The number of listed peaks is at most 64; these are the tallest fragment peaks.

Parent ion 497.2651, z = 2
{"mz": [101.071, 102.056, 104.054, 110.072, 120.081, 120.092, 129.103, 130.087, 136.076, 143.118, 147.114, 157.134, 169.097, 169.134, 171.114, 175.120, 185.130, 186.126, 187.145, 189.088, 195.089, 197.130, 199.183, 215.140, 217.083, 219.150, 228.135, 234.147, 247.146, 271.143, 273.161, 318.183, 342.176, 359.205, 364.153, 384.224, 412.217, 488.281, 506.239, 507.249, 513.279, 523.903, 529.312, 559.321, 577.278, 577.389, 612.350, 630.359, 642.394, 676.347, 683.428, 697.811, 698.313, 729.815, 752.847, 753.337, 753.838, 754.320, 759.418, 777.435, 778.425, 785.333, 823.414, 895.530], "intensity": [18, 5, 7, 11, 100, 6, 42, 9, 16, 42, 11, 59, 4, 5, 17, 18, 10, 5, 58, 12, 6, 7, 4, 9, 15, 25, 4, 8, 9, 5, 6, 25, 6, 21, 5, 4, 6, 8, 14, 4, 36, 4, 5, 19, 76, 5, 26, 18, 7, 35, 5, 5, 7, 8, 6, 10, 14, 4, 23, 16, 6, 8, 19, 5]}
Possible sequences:
  GLFVAM[Oxidation]PSR (almost certain, 99%)
Modifications: oxidation on M6; Molecular formula: C44H72N12O12S; Mass error: +4.3 ppm; Share of listed intensity explained: 47%; Cleavages seen: 6 of 8; Order not fixed by the main ion series: G1-L2, P7-S8
Annotated peaks: {"175.120": "y1+", "359.205": "y3+", "506.239": "y4+", "577.278": "y5+", "676.347": "y6+", "823.414": "y7+", "412.217": "y7++", "171.114": "b2+", "318.183": "b3+", "488.281": "b5+", "342.176": "y3-NH3+", "513.279": "y5-CH4SO+", "612.350": "y6-CH4SO+", "759.418": "y7-CH4SO+", "143.118": "a2+", "104.054": "M immonium", "120.081": "F immonium"}

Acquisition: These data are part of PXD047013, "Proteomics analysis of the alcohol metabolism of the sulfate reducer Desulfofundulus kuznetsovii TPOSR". The analysed material came from Desulfofundulus sp. TPOSR. Conditions of this sample: strain: TPOSR (DSM 110707); genome: GCF_011393055.1; material: cells; treatment: lactate (20 mM) as electron donor; time: mid-exponential phase. The proteins were cleaved with trypsin. Tandem mass spectra were obtained on Orbitrap Exploris 480 by means of HCD fragmentation.